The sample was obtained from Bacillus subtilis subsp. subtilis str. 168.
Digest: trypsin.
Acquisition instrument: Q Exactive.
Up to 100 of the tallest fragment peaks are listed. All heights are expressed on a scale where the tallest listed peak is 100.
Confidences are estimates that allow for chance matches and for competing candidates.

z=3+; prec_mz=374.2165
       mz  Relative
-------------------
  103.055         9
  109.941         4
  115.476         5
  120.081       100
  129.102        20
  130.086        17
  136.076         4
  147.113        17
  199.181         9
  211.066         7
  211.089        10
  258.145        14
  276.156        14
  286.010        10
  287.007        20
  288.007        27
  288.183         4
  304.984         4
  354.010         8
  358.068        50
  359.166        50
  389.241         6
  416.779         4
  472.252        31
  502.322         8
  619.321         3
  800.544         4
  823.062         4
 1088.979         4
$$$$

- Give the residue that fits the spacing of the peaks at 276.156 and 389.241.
  Taking the difference yields 113.085, in agreement with leucine or isoleucine (L/I), residue mass 113.084.

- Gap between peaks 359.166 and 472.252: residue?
  A difference of 113.086 is observed; it matches leucine or isoleucine (L/I), residue mass 113.084.

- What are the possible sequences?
  1. RSDIFLIEK, 0.99

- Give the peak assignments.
  120.081 (imm(F)); 129.102 (y1-H2O); 130.086 (y1-NH3); 147.113 (y1); 258.145 (y2-H2O); 276.156 (y2); 359.166 (b3); 389.241 (y3); 472.252 (b4); 502.322 (y4); 619.321 (b5)

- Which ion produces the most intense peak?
  It is imm(F) at m/z 120.081: the immonium ion of phenylalanine.